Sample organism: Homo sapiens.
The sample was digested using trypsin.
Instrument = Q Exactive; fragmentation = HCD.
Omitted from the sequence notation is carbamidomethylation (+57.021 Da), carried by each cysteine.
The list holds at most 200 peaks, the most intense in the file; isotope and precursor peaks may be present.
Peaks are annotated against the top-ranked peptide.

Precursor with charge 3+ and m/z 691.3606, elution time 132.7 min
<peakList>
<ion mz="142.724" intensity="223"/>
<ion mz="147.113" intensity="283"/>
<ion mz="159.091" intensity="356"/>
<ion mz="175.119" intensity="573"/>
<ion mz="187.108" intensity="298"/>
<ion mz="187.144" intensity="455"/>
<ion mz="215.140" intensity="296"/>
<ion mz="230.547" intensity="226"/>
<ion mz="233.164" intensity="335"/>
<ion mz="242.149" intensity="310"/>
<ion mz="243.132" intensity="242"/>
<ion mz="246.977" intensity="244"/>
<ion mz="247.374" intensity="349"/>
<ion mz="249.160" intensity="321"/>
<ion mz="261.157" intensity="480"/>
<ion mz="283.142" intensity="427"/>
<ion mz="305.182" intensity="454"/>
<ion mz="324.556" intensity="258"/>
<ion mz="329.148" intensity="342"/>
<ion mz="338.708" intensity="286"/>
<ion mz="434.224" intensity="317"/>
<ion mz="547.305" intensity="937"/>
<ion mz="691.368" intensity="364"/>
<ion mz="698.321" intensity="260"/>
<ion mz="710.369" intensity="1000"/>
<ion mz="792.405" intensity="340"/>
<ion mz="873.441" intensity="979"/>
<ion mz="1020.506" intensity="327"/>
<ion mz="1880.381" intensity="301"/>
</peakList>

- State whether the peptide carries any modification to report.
  Negative.

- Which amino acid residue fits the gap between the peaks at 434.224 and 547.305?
  A gap of 113.081 fits leucine or isoleucine (L/I), residue mass 113.084.

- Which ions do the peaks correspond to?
  y1 147.113 | y3 305.182 | y4 434.224 | y5 547.305 | y6 710.369 | y7 873.441 | y8 1020.506 | b7 792.405 | internal TL-CO 187.144 | internal TL 215.140 | internal LE 243.132

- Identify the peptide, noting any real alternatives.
  LSTETLFFIFYYLEGTK
Match confidence: near certain, 99%

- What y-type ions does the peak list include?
  y1, y3, y4, y5, y6, y7 and y8.